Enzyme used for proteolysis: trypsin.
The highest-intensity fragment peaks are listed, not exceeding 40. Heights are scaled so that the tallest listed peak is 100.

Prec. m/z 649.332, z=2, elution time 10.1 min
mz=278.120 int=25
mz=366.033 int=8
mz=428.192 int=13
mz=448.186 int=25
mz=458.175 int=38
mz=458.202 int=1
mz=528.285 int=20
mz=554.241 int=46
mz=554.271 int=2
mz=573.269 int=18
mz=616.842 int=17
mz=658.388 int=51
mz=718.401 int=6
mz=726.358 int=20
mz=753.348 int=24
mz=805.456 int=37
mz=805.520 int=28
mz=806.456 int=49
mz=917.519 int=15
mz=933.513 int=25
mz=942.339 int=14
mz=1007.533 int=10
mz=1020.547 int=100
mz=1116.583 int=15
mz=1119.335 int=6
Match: YNSQFIQEIR, probability 0.99
Modified residues: none
Formula: C58H88N16O18
Share of listed intensity explained: 37%
Backbone bonds with an ion: 4 of 9
Source protein: Dynamin-like protein, putative (DYN1, A0A0Y9WGT4)
Position in protein: 605-614
Species: Plasmodium berghei
Precursor neutral mass: 1296.649 Da
Fragment annotation: 658.39 y5; 805.46 y6; 933.51 y7; 1020.55 y8; 1116.58 y9-H2O